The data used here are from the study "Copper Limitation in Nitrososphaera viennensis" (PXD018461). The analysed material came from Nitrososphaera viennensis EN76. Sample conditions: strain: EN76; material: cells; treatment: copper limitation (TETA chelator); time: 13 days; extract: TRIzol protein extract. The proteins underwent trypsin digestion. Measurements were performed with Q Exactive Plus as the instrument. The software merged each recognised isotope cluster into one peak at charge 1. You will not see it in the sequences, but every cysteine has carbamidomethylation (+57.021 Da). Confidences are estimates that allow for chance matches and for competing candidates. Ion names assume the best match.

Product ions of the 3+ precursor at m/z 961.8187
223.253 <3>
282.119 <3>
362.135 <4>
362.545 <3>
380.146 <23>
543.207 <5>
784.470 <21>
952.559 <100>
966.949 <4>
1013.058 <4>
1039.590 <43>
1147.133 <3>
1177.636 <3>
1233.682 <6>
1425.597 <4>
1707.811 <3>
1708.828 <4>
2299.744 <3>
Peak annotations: 282.119: internal GHS; 362.135: b3-H2O; 380.146: b3; 543.207: b4; 784.470: y8; 952.559: y10; 1039.590: y11; 1233.682: y13; 1707.811: b14; 1708.828: b14+i
Leading candidate: YTDYWMGHWALILGHSPAPVASALAR [good, 90%]
Modified residues: none; Matched intensity: 89%; Cleavages seen: 7 of 25; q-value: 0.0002; Source protein: Glutamate-1-semialdehyde 2,1-aminomutase (hemL1, A0A060HG29); Observed mass: 2882.434 Da